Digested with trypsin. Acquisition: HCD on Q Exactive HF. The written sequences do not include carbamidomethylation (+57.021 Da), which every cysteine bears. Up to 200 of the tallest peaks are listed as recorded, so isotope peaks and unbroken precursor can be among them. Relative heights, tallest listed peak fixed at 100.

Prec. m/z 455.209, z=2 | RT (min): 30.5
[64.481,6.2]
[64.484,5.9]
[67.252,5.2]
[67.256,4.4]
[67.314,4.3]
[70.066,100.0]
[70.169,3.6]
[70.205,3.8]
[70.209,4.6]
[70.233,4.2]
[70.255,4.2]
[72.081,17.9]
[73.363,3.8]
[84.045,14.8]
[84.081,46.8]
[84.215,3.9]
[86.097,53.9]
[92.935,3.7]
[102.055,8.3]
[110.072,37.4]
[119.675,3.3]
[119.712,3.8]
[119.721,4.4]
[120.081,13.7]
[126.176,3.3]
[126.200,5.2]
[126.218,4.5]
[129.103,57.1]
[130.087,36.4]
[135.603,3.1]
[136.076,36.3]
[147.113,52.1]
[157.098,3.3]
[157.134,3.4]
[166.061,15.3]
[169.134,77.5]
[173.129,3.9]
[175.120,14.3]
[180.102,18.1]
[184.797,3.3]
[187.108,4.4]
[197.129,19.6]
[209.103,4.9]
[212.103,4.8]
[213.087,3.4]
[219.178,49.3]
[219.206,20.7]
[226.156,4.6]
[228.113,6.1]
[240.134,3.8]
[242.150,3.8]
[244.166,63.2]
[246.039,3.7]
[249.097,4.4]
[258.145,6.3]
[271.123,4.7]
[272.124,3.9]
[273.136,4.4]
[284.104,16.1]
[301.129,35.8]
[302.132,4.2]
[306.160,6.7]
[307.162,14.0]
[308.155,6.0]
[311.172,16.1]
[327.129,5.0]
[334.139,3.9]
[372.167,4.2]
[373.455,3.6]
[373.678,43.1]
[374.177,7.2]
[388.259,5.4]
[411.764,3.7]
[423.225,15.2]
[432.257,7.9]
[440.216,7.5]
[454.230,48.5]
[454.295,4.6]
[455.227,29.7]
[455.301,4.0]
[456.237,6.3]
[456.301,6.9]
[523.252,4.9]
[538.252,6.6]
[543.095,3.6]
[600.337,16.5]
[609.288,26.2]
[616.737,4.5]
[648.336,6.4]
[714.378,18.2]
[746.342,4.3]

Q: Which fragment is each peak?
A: 147.113 y1, 423.225 y3, 538.252 y4, 609.288 y5, 746.342 y6, 373.678 y6^2, 301.129 b2, 372.167 b3, 129.103 y1-H2O, 130.087 y1-NH3, 258.145 y2-H2O, 273.136 a2, 334.139 int. ADF, 84.045 immonium E-H2O, 84.081 immonium K-NH3, 102.055 immonium E, 110.072 immonium H, 120.081 immonium F, 136.076 immonium Y, 302.132 b2+i, 374.177 y6^2+i

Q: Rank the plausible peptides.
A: YHADFEK (very strong)

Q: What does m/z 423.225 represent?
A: You are looking at y3 at m/z 423.225, which corresponds to the last 3 residues (FEK), charge 1+.

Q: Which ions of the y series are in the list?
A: y1, y3, y4, y5 and y6.

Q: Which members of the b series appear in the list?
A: b2 and b3.